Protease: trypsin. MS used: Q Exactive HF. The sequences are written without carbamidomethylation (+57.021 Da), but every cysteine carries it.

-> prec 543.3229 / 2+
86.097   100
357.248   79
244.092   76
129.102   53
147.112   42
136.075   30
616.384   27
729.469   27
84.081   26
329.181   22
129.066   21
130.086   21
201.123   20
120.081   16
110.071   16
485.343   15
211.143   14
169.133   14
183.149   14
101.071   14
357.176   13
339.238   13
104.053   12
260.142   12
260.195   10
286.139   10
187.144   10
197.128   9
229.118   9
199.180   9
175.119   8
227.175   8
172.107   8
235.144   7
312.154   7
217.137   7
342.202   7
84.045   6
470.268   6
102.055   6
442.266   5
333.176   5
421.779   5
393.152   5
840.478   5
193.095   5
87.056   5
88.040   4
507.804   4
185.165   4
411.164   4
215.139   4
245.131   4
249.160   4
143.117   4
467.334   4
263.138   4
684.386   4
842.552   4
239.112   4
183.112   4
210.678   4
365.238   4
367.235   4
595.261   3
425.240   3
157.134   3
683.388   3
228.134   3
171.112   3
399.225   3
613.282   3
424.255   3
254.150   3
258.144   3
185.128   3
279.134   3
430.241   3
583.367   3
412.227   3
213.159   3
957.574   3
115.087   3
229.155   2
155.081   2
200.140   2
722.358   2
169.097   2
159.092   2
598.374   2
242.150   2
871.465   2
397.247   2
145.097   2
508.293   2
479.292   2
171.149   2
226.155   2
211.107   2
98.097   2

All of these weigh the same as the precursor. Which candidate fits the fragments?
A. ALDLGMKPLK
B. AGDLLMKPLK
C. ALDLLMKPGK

Choice B, AGDLLMKPLK.

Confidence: very high
Labelled peaks: y1 = 147.112; y2 = 260.195; y3 = 357.248; y4 = 485.343; y5 = 616.384; y6 = 729.469; y6^2 = 365.238; y7 = 842.552; y7^2 = 421.779; y8 = 957.574; y8^2 = 479.292; y9^2 = 507.804; b2 = 129.066; b3 = 244.092; b4 = 357.176; y1-H2O = 129.102; y1-NH3 = 130.086; y3-H2O = 339.238; y4-H2O = 467.334; a2 = 101.071; a4 = 329.181; PL-CO internal = 183.149; LL-CO internal = 199.180; DL-CO internal = 201.123; PL internal = 211.143; LM-CO internal = 217.137; KP internal = 226.155; LL internal = 227.175; DL internal = 229.118; LM internal = 245.131; MK internal = 260.142; GDL internal = 286.139; DLL internal = 342.202; GDLL internal = 399.225; immonium K-NH3 = 84.081; immonium L/I = 86.097; immonium D = 88.040; immonium M = 104.053